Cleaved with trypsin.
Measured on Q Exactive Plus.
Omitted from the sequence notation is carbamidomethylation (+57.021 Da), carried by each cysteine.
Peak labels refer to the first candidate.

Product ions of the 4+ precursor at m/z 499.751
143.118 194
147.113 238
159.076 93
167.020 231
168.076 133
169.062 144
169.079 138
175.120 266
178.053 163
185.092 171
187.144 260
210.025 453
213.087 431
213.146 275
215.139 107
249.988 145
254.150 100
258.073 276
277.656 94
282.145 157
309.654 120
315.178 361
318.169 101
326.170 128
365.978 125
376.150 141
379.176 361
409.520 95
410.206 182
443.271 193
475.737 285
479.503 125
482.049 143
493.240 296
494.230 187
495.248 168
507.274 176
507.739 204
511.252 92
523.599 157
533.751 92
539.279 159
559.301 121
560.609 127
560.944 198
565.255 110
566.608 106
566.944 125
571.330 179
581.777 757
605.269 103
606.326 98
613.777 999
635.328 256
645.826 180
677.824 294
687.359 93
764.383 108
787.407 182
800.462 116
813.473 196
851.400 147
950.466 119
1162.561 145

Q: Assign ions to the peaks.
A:
m/z 175.120: y_1 +R
m/z 379.176: y_3 +GM(ox)
m/z 507.274: y_4 +K
m/z 635.328: y_5 +Q
m/z 318.169: y_5 2+
m/z 764.383: y_6 +E
m/z 851.400: y_7 +S
m/z 507.739: y_8 2+ +Y
m/z 565.255: y_9 2+ +D
m/z 613.777: y_10 2+ +P
m/z 409.520: y_10 3+
m/z 677.824: y_11 2+ +K
m/z 523.599: y_13 3+ +TL
m/z 566.608: y_14 3+ +E
m/z 315.178: y_3-CH4SO
m/z 443.271: y_4-CH4SO
m/z 571.330: y_5-CH4SO
m/z 309.654: y_5-NH3 2+
m/z 787.407: y_7-CH4SO
m/z 950.466: y_8-CH4SO
m/z 475.737: y_8-CH4SO 2+
m/z 581.777: y_10-CH4SO 2+
m/z 605.269: y_10-NH3 2+
m/z 645.826: y_11-CH4SO 2+
m/z 168.076: b_2-H2O
m/z 169.062: b_2-NH3
m/z 282.145: b_3-NH3
m/z 410.206: b_4-H2O
m/z 511.252: b_5-H2O
m/z 495.248: precursor-H2O 4+
m/z 376.150: PDY internal
m/z 566.944: y_14 3+ M+1

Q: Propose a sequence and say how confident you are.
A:
#1 QGLETLKPDYSEQKGM(ox)R, 99%

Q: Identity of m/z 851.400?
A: m/z 851.400 is due to y_7, that is, the last 7 residues (SEQKGMR), charge 1+.